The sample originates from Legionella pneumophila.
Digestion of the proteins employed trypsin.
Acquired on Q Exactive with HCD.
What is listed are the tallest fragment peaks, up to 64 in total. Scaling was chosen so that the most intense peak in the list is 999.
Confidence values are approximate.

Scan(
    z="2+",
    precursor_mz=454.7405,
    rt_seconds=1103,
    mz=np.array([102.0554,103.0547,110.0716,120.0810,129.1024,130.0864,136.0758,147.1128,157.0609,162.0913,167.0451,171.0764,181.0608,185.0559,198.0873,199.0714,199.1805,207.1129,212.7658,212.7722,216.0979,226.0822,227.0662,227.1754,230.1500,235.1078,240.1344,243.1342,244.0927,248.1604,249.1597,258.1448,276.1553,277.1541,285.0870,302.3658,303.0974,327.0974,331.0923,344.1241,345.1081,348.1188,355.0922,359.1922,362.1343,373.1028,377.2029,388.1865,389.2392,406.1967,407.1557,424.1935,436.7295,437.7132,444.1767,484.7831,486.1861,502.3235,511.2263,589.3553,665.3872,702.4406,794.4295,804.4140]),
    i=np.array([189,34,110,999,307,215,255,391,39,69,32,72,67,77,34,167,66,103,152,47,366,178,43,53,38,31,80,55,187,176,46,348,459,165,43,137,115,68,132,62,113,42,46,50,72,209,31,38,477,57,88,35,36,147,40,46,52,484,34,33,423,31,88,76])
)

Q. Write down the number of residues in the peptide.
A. Its length is 7 residues.

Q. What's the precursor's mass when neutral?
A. 907.466 Da, the result of (m/z minus 1.00728) times 2.

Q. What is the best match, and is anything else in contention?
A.
1) NEYLIEK (near certain)

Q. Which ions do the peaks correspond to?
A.
ion	m/z
Imm-E	102.0554
y1-H2O+	129.1024
y1-NH3+	130.0864
Imm-Y	136.0758
y1+	147.1128
LI-CO internal	199.1805
a2+	216.0979
b2-H2O+	226.0822
b2-NH3+	227.0662
LI internal	227.1754
IE internal	243.1342
b2+	244.0927
YL-CO internal	249.1597
y2-H2O+	258.1448
y2+	276.1553
YL internal	277.1541
EYL-H2O internal	388.1865
y3+	389.2392
EYL internal	406.1967
b3+	407.1557
y4+	502.3235
y5+	665.3872
y6+	794.4295

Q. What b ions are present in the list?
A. b2 and b3.

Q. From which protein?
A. NADH-quinone oxidoreductase subunit C (nuoC, Q5ZRU0), residues 4 to 10.